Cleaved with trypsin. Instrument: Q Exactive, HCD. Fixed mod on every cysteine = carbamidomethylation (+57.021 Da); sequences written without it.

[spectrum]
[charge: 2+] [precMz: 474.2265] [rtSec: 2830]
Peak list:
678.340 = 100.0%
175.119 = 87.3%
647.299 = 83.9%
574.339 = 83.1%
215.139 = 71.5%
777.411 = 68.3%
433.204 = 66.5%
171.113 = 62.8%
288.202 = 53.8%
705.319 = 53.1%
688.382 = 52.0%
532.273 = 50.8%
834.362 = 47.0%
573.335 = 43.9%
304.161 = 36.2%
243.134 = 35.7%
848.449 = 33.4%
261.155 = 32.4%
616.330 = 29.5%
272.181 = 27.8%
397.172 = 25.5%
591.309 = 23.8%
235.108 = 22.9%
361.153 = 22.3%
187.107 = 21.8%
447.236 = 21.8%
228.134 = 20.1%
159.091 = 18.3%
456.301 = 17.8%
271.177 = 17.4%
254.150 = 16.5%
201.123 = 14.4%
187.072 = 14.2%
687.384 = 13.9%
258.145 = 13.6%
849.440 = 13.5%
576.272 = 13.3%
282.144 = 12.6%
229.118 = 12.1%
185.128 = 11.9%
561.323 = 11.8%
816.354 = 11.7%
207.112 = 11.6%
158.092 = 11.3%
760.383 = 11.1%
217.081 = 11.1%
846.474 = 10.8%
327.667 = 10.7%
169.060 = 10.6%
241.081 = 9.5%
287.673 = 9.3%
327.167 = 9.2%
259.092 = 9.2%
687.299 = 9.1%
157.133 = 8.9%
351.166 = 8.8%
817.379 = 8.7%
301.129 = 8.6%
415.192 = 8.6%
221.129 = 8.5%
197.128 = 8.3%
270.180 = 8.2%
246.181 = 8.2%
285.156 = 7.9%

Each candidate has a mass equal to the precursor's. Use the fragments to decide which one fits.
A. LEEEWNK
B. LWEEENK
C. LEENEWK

Pick A, LEEEWNK. For the b and y ions, the match counts are 7 for A, 3 for B and 4 for C.

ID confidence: very strong, 99%
Peak labels: y2 (261.155); y3 (447.236); y4 (576.272); y5 (705.319); y6 (834.362); b2 (243.134); b5 (687.299); y6-H2O (816.354); a2 (215.139); immonium W (159.091)